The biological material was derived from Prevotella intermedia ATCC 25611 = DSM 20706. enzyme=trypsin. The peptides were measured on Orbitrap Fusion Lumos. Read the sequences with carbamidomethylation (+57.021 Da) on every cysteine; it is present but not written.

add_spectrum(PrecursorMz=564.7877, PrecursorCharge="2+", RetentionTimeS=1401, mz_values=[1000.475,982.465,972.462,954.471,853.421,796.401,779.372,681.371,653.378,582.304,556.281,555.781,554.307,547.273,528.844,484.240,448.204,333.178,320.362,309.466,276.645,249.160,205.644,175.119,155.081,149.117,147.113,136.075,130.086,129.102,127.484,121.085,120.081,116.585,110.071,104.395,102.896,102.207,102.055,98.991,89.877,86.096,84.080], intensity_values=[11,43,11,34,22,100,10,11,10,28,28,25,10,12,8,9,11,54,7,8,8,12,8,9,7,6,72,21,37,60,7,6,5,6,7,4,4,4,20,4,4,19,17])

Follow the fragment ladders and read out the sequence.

The neutral mass of the precursor (m/z 564.7877, 2+) is 1127.561 Da.

y series (read from the C-terminus; start 19.018, water plus a proton):
y1 147.113: +128.095 = K
y? 333.178: +186.065 = possibly W, or A + D, or E + G
y? 448.204: +115.026 = D
y? 547.273: +99.069 = V
y? 972.462: +425.189 = unidentified residues
From: last y ion; to: whole peptide (MH+); difference: 156.11 = R

b ions read from the N-terminal end; the starting point is a proton (1.007):
b? 582.304: +581.297 = unidentified residues
b? 681.371: +99.067 = V
b? 796.401: +115.030 = D
b? 853.421: +57.020 = G
b? 982.465: +129.044 = E
MH+ minus water minus the last b ion: 128.09 = K

Combined: R[425.189]VDGEK. These steps give only the mass of each gap.

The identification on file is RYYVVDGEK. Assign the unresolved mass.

YYV weighs 425.195, for the gap of 425.189.
Whole peptide: calculated 1127.561 Da, measured 1127.561.

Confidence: near certain, 99%
Explained peaks:
796.401,b6
147.113,y1
129.102,y1-H2O
333.178,y3
982.465,b8
130.086,y1-NH3
954.471,a8
582.304,b4
556.281,precursor-NH3++
555.781,precursor-H2O++
853.421,b7
136.075,Y immonium
102.055,E immonium
84.080,K-NH3 immonium
547.273,y5
448.204,y4
972.462,y8
681.371,b5
554.307,a4
779.372,b6-NH3
653.378,a5